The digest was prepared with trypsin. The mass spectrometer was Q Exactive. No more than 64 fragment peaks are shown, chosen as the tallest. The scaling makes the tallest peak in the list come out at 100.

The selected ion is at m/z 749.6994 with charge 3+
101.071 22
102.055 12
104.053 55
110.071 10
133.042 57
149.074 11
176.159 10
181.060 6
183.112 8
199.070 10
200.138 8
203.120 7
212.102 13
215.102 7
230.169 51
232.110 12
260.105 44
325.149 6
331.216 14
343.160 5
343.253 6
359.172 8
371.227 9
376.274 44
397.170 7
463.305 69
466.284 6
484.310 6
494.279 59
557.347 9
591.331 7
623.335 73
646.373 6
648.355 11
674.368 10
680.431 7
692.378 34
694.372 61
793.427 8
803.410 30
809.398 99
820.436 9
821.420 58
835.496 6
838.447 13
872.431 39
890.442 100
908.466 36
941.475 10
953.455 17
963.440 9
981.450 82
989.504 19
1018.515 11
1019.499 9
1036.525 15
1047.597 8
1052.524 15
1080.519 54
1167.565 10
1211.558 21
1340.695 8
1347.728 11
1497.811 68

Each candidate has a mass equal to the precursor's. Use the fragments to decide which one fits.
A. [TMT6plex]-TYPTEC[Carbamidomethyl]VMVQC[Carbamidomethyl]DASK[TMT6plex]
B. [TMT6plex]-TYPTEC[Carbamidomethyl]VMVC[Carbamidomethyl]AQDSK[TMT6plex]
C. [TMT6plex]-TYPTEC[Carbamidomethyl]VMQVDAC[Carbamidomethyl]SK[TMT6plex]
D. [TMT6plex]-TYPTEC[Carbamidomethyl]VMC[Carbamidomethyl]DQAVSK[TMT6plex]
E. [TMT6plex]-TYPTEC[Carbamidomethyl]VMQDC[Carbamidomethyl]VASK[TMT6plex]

Best fit: C
Matched b and y ions by option: 13 for A, 12 for B, 16 for C, 12 for D and 13 for E.

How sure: confident
Annotated peaks: imm. Q 101.071 | imm. E 102.055 | imm. M 104.053 | imm. C(cam) 133.042 | VD internal 215.102 | tag ion 230.169 | C[Carbamidomethyl]V-CO internal 232.110 | C[Carbamidomethyl]V internal 260.105 | b1+ 331.216 | QVD internal 343.160 | VMQ internal 359.172 | y1+ 376.274 | y2+ 463.305 | a2+ 466.284 | b2+ 494.279 | b3+ 591.331 | y3+ 623.335 | b4-H2O+ 674.368 | b4+ 692.378 | y4+ 694.372 | a5+ 793.427 | b5-H2O+ 803.410 | y5+ 809.398 | b5+ 821.420 | y6+ 908.466 | a6+ 953.455 | b6-H2O+ 963.440 | b6+ 981.450 | y7-H2O+ 1018.515 | y7-NH3+ 1019.499 | y7+ 1036.525 | a7+ 1052.524 | b7+ 1080.519 | y8+ 1167.565 | b8+ 1211.558